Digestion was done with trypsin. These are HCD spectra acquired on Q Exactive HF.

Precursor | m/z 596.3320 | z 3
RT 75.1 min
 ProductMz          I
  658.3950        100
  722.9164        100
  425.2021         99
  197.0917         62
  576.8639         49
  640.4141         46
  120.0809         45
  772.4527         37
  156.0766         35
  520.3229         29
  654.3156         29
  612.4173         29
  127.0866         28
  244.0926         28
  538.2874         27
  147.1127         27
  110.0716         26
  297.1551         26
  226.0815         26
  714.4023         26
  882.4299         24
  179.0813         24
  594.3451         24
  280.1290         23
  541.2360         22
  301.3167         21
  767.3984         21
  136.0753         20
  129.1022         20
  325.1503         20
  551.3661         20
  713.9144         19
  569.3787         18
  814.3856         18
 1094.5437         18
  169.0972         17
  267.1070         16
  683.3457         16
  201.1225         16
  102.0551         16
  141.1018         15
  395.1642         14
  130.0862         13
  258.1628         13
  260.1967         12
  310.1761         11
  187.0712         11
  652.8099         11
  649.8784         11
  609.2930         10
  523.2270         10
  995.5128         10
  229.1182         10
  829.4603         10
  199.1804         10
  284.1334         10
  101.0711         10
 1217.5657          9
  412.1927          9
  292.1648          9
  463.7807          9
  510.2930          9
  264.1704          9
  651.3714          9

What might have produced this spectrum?
ENVEYLIQELRRPK, firm, 99%

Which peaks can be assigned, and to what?
147.11: y1, 463.78: y7^2, 520.32: y8^2, 576.86: y9^2, 658.40: y10^2, 722.92: y11^2, 772.45: y12^2, 244.09: b2, 129.10: y1-H2O, 130.09: y1-NH3, 649.88: y10-NH3^2, 713.91: y11-H2O^2, 714.40: y11-NH3^2, 226.08: b2-H2O, 325.15: b3-H2O, 102.06: a1, 101.07: imm. Q, 136.08: imm. Y